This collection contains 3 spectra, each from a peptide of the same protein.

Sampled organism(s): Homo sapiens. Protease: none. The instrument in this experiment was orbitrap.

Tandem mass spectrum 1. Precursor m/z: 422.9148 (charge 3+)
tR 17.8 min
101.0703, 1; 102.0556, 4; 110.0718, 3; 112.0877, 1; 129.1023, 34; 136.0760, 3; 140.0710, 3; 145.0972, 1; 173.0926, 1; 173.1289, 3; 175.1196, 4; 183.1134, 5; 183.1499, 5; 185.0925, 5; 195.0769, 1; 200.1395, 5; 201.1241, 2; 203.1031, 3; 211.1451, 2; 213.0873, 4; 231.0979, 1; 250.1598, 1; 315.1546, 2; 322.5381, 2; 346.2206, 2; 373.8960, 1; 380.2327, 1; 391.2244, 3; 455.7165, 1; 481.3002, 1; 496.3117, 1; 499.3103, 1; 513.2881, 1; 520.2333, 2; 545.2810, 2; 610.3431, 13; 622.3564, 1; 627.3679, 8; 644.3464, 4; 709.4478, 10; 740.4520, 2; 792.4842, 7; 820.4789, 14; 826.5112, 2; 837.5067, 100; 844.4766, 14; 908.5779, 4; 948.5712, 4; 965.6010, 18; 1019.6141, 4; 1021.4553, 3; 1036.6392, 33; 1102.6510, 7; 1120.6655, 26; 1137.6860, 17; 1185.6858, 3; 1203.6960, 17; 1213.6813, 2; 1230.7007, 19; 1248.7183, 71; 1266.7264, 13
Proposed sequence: ETAKPIPARRQ
Confidence in the match: 99%
Fragment assignments:
immonium Q: 101.0703
a1+: 102.0556
immonium R-NH3: 112.0877
TA-CO internal: 145.0972
TA internal: 173.0926
PI-CO internal: 183.1499
AK internal: 200.1395
a2+: 203.1031
PI internal: 211.1451
b2-H2O+: 213.0873
b2+: 231.0979
y8+++: 322.5381
y9+++: 346.2206
PARR internal: 481.3002
y4-NH3+: 513.2881
y5-NH3+: 610.3431
b6-H2O+: 622.3564
y5+: 627.3679
y6+: 740.4520
y7-NH3+: 820.4789
y7+: 837.5067
y8-NH3+: 948.5712
y8+: 965.6010
y9-NH3+: 1019.6141
y9+: 1036.6392
b10-H2O+: 1102.6510
b10+: 1120.6655
y10+: 1137.6860
precursor+: 1266.7264

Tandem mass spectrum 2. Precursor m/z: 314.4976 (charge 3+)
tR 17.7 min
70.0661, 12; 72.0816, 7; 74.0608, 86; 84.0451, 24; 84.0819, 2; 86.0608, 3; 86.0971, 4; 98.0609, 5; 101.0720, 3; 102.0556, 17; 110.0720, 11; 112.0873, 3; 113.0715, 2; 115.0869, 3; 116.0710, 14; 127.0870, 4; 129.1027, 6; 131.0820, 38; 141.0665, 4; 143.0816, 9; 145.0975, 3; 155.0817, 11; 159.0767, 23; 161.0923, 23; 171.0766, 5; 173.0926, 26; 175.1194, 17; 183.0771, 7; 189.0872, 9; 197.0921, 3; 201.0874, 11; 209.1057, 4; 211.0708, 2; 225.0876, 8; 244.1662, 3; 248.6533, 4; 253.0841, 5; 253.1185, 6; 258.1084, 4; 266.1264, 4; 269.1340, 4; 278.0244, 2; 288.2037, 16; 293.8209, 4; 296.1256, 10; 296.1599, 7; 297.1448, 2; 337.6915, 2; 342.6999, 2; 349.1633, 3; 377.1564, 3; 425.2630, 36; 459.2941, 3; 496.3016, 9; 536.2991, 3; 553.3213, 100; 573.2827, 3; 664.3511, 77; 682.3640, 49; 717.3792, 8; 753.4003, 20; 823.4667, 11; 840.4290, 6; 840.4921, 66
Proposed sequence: TSAEGAHLR
Confidence in the match: 99%
Fragment assignments:
a1+: 74.0608
immonium E-H2O: 84.0451
immonium L/I: 86.0971
immonium E: 102.0556
immonium H: 110.0720
immonium R-NH3: 112.0873
SA-CO internal: 131.0820
SA-H2O internal: 141.0665
SA internal: 159.0767
a2+: 161.0923
b2-H2O+: 171.0766
AE-CO internal: 173.0926
y1+: 175.1194
AE-H2O internal: 183.0771
b2+: 189.0872
AE internal: 201.0874
AH internal: 209.1057
y4++: 248.6533
AEG internal: 258.1084
GAH internal: 266.1264
y2+: 288.2037
y3+: 425.2630
y4+: 496.3016
y5-NH3+: 536.2991
y5+: 553.3213
y6-H2O+: 664.3511
y6+: 682.3640
y7+: 753.4003
y8+: 840.4290

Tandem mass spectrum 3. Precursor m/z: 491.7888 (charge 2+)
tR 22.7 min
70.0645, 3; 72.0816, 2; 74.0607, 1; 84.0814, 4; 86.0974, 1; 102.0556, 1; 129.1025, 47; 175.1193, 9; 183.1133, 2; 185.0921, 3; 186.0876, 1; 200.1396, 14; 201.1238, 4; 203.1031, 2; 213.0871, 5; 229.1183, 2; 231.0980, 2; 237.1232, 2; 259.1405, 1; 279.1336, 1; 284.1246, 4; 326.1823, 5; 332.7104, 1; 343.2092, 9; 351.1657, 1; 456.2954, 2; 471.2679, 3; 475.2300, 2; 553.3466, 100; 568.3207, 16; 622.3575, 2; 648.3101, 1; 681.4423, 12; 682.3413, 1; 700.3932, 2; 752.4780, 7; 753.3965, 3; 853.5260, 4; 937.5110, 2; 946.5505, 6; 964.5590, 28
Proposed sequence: ETAKPIPAR
Confidence in the match: 99%
Fragment assignments:
immonium P: 70.0645
immonium T: 74.0607
immonium K-NH3: 84.0814
immonium L/I: 86.0974
a1+: 102.0556
y1+: 175.1193
AK internal: 200.1396
a2+: 203.1031
b2-H2O+: 213.0871
b2+: 231.0980
b3-H2O+: 284.1246
y3-NH3+: 326.1823
y6-NH3++: 332.7104
y3+: 343.2092
y4+: 456.2954
y5+: 553.3466
b6-H2O+: 622.3575
y6+: 681.4423
y7+: 752.4780
y8+: 853.5260

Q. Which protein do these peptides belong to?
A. Rab3 GTPase-activating protein catalytic subunit (RAB3GAP1, Q15042).

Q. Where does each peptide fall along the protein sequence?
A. TSAEGAHLR (663-671), ETAKPIPAR (741-749), ETAKPIPARRQ (741-751).

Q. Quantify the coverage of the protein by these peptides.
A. 2% of the protein: 20 of 981 residues.